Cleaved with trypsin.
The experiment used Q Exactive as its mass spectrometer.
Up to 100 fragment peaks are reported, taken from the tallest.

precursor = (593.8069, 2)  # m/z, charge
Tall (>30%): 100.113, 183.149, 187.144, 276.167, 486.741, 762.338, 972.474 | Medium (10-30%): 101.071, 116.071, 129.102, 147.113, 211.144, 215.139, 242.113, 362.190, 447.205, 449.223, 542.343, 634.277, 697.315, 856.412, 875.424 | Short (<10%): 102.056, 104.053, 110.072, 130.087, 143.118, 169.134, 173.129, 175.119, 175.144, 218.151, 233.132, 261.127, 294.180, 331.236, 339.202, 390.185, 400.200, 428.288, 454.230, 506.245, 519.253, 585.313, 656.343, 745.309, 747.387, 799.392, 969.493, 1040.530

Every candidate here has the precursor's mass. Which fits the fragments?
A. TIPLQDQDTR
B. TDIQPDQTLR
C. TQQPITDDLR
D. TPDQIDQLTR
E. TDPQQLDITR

Answer: A (TIPLQDQDTR). The counts of b and y ions that match are 9 for A, 1 for B, 1 for C, 2 for D and 2 for E.

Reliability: firm
Assignments:
101.071 imm(Q)
175.119 y1+
183.149 internal IP-CO
187.144 a2+
211.144 internal IP
215.139 b2+
276.167 y2+
294.180 b3-H2O+
339.202 internal PLQ
454.230 internal PLQD
486.741 y8++
519.253 y4+
634.277 y5+
697.315 internal PLQDQD
745.309 y6-NH3+
762.338 y6+
875.424 y7+
972.474 y8+